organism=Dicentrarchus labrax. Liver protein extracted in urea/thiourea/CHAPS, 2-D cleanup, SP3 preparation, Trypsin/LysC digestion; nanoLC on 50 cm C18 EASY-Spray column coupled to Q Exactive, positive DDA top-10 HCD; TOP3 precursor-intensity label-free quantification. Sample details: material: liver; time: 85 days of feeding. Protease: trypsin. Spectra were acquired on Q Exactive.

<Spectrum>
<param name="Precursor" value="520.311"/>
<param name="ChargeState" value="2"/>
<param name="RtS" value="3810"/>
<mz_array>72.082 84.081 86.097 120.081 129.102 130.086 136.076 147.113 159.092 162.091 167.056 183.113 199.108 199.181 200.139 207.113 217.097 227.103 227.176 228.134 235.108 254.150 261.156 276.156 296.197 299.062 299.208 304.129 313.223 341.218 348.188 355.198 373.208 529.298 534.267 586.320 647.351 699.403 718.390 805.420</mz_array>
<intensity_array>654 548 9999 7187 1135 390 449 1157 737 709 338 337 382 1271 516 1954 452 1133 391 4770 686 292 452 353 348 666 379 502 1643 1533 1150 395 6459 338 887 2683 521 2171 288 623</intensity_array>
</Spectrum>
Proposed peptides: {"GGLIIGGVPEK": 0.99}
Monoisotopic mass: 1038.6073 Da | Matched intensity: 67% | Cleavages seen: 7 of 10 | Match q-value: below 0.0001 | Observed mass: 1038.607 Da
Annotated peaks:
imm V	72.082
imm K-NH3	84.081
imm L/I	86.097
y(1)-H2O	129.102
y(1)-NH3	130.086
y(1)	147.113
PE-CO internal	199.108
LI-CO internal	199.181
a(3)	200.139
PE internal	227.103
LI internal	227.176
b(3)	228.134
GVP internal	254.150
y(2)	276.156
a(4)	313.223
b(4)	341.218
y(3)-H2O	355.198
y(3)	373.208
y(5)	529.298
y(6)	586.320
y(7)	699.403